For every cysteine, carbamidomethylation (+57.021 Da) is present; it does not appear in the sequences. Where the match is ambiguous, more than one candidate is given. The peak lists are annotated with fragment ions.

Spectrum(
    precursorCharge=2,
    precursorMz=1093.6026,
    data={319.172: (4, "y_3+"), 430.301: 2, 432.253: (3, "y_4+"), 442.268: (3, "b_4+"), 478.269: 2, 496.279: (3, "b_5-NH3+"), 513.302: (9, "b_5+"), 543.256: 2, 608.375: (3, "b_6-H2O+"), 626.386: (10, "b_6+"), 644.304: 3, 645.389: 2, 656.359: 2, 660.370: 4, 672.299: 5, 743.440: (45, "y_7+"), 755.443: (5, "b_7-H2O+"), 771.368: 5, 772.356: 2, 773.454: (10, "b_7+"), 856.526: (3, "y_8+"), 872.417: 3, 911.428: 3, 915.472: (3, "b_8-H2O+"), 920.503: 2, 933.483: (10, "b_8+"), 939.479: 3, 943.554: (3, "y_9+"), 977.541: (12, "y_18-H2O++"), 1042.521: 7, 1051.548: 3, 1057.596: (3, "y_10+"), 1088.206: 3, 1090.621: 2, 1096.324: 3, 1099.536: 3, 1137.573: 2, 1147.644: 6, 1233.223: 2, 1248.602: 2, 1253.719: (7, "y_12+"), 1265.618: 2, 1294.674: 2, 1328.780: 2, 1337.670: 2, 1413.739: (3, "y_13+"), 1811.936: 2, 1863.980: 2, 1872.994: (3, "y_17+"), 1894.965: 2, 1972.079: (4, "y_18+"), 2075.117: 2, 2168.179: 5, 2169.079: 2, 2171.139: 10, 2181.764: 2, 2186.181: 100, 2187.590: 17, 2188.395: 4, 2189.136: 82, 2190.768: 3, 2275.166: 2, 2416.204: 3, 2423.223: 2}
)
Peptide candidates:
1. LTVQALFCPVNSIPTLLSGR: 99%
Elemental formula: C98H164N26O28S
Precursor error: -1.0 ppm
Source protein: Cationic amino acid transporter 3 (Slc7a3, P70423)

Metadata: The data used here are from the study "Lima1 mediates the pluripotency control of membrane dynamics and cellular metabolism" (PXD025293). The biological source of the sample is Mus musculus. The sample: treatment: proximity-dependent biotinylation of Lima1 interactors; extract: anti-biotin antibody enrichment of biotinylated peptides. Digestion of the proteins employed trypsin. Instrument for these spectra: timsTOF Pro. Note that fragments of known charge are reported as if singly charged.